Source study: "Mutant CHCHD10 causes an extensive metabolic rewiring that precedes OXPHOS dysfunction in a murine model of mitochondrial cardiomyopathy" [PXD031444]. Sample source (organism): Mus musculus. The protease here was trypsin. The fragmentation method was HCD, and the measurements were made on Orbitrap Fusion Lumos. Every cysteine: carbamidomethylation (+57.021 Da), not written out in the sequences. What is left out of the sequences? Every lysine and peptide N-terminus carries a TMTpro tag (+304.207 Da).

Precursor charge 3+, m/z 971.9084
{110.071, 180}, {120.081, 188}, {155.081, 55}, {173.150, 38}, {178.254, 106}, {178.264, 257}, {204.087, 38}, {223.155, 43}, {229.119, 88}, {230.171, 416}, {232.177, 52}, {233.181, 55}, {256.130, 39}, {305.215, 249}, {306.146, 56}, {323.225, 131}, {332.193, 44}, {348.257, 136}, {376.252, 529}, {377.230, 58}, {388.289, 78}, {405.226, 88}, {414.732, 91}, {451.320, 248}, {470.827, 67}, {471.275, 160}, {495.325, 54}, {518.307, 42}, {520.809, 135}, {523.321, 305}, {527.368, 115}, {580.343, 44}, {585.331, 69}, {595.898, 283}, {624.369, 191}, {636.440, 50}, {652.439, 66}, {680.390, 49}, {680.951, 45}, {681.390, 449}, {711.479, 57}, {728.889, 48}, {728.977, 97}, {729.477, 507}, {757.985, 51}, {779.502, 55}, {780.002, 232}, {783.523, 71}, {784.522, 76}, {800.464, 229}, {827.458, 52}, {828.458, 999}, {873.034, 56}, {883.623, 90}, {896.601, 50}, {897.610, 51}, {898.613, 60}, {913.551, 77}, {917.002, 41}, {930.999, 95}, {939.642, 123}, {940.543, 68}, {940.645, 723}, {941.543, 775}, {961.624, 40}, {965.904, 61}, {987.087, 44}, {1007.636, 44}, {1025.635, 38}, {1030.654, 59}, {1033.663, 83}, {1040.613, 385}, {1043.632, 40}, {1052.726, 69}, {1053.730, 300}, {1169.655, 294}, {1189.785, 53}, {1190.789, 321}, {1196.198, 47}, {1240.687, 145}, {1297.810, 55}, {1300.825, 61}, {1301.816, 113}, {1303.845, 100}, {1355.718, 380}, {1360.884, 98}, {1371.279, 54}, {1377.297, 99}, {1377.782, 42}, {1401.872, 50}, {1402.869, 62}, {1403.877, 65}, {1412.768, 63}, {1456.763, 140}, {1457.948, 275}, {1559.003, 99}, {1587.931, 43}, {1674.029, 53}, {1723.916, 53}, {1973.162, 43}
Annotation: y1 +K 451.320, y2 +K 883.623, y3 +G 940.645, y3 2+ 470.827, y4 +I 1053.730, y4 2+ 527.368, y5 +H 1190.789, y5 2+ 595.898, y6 2+ +I 652.439, y7 +G 1360.884, y7 2+ 680.951, y8 +P 1457.948, y8 2+ 729.477, y9 +T 1559.003, y9 2+ 780.002, y10 +D 1674.029, y11 2+ +A 873.034, y13 +VE 1973.162, y13 2+ 987.087, y14 2+ +I 1043.632, y17 2+ +TGF 1196.198, b1 +A 376.252, b2 +F 523.321, b3 +T 624.369, b4 +G 681.390, b5 +F 828.458, b6 +I 941.543, b7 +V 1040.613, b8 +E 1169.655, b9 +A 1240.687, b10 +D 1355.718, b11 +T 1456.763, b14 +PGI 1723.916, b15 2+ +H 930.999, a1 348.257, a2 495.325, a5 800.464, a6 913.551, parent-H2O 3+ 965.904, int(PG) 155.081, int(VE) 229.119, int(TPG) 256.130, int(FTG) 306.146, int(PGIH) 405.226, int(PGIHI) 518.307, H immonium 110.071, F immonium 120.081, tag ion 305.215
Peptide: AFTGFIVEADTPGIHIGKK, 0.99
Mods: only the fixed ones | Mass error: +3.0 ppm | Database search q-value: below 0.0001 | From protein: Medium-chain specific acyl-CoA dehydrogenase, mitochondrial (Acadm, P45952) | Measured neutral mass: 2912.703 Da